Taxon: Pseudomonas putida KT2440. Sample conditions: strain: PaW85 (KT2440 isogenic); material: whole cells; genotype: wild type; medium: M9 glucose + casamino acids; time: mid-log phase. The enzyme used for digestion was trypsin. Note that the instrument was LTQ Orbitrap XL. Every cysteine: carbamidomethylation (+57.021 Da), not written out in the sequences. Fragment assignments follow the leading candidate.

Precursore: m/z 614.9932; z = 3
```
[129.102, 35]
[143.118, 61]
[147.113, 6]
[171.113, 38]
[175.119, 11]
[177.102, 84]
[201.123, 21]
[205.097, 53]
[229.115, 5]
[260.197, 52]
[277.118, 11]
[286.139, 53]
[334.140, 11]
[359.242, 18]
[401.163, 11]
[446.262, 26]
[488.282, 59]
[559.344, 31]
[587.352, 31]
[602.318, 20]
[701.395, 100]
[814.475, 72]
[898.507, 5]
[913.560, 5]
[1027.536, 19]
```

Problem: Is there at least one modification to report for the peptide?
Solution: No modifications to list.

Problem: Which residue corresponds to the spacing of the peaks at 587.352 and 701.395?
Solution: The residue mass of asparagine (N) is 114.043, which matches the gap of 114.043.

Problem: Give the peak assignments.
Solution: 175.119: y1; 359.242: y3; 488.282: y4; 587.352: y5; 701.395: y6; 814.475: y7; 171.113: b2; 286.139: b3; 143.118: a2

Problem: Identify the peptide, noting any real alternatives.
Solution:
#1 GLDIDGLDMVINVELAR: 0.99

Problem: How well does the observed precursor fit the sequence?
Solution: Theoretical m/z 614.9925; mass error +1.1 ppm.